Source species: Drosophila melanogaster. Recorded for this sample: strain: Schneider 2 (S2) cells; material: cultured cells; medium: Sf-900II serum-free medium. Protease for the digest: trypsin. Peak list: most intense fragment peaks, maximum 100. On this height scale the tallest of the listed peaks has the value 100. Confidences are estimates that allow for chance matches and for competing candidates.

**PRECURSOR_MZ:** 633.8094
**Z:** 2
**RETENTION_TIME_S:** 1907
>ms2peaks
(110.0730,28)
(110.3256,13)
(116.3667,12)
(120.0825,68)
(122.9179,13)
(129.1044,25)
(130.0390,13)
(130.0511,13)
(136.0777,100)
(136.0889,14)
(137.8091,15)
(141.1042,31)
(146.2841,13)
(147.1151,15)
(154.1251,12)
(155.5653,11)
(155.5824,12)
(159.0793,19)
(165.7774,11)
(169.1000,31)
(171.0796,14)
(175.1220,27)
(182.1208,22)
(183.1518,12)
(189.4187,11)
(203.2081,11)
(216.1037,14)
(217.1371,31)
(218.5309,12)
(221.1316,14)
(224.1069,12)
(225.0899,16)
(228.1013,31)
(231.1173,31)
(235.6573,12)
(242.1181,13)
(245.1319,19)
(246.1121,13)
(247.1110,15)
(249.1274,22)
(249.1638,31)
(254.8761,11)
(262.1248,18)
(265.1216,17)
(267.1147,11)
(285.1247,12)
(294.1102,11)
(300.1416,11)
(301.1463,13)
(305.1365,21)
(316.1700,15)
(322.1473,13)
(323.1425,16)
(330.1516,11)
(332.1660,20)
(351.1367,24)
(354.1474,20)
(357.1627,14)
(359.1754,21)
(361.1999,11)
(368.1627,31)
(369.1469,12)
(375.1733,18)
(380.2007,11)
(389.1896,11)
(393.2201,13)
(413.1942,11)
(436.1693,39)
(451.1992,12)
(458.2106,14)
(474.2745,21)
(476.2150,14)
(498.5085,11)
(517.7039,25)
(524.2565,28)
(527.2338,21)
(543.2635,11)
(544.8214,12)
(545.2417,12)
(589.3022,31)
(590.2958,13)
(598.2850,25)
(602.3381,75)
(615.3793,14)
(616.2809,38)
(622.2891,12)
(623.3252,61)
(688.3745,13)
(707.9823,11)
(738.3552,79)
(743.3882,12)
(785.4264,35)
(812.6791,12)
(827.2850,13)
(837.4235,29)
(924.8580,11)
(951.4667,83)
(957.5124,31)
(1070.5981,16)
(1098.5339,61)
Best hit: APFNVDVGYER
Certainty: high
Protein match: Actin-related protein 3 (Arp3, P32392) | Protein's organism: Drosophila melanogaster | Residues the ladder does not order: A1-P2, G8-E10
Assigned peaks: [(120.0825, "Imm-F"), (136.0777, "Imm-Y"), (141.1042, "a2"), (169.1000, "b2"), (175.1220, "y1"), (316.1700, "b3"), (359.1754, "internal PFN"), (413.1942, "b4-NH3"), (524.2565, "y4"), (589.3022, "y10-H2O²⁺"), (623.3252, "y5"), (738.3552, "y6"), (743.3882, "b7"), (837.4235, "y7"), (951.4667, "y8"), (1098.5339, "y9")]